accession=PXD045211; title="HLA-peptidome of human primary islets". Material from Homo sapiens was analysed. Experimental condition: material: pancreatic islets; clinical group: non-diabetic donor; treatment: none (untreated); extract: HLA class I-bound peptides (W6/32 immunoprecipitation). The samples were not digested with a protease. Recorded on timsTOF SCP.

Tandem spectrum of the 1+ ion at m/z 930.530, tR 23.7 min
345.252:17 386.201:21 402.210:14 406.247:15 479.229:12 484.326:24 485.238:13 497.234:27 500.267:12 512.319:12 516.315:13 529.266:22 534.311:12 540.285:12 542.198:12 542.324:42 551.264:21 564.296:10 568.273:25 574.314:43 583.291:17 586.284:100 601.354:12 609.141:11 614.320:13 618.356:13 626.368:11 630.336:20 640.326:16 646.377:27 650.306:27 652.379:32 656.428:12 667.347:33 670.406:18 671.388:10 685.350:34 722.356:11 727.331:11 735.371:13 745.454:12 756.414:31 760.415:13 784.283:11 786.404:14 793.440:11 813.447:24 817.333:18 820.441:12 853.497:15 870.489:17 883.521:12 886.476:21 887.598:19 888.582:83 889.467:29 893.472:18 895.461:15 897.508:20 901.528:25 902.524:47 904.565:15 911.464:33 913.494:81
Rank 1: GQVTEAVKV
Estimated confidence: very likely
Close rivals: ANVSVDVKV - long shot
PTMs: none | Bonds covered: 6 of 8 | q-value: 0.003 | Protein: Aldo-keto reductase family 1 member B1 (AKR1B1, P15121) | Residues: 26-34
Assignments for the first candidate: y(3) at 345.25 | b(4) at 386.20 | b(5)-18 at 497.23 | b(6)-18 at 568.27 | b(6) at 586.28 | y(6) at 646.38 | b(7)-18 at 667.35 | b(7) at 685.35 | y(7) at 745.45 | b(8) at 813.45 | precursor-17 at 913.49